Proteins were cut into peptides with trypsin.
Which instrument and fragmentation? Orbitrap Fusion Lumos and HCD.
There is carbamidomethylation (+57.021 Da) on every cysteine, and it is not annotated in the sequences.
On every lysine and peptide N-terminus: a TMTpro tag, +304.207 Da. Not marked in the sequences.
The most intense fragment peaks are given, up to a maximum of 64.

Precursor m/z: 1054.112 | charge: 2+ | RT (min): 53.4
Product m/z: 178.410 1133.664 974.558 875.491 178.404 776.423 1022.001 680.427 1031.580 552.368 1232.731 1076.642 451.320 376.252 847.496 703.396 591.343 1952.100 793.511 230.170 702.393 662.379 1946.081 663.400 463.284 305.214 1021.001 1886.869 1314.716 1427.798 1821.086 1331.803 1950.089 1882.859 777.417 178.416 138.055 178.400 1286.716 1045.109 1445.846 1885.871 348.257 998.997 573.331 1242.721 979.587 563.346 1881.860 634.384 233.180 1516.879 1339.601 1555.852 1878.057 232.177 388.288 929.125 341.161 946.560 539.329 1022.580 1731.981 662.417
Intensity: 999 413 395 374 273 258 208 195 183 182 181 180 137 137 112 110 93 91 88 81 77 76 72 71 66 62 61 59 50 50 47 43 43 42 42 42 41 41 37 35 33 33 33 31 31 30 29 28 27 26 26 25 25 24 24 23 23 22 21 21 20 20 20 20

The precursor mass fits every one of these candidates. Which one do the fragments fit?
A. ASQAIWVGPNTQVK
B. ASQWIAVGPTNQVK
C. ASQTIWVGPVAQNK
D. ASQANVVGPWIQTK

ASQANVVGPWIQTK, choice D.

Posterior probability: 0.99
Fragment matches: y1 451.320 | y2 552.368 | y3 680.427 | y4 793.511 | y5 979.587 | y6 1076.642 | y7 1133.664 | y8 1232.731 | y9 1331.803 | y10 1445.846 | y11 1516.879 | y13 1731.981 | b1 376.252 | b2 463.284 | b3 591.343 | b4 662.379 | b5 776.423 | b6 875.491 | b7 974.558 | b8 1031.580 | b10 1314.716 | b11 1427.798 | b12 1555.852 | y3-H2O 662.417 | y3-NH3 663.400 | b3-H2O 573.331 | a1 348.257 | a3 563.346 | a4 634.384 | a6 847.496 | a7 946.560 | a10 1286.716 | precursor-H2O++ 1045.109 | int GPW 341.161 | tag ion 305.214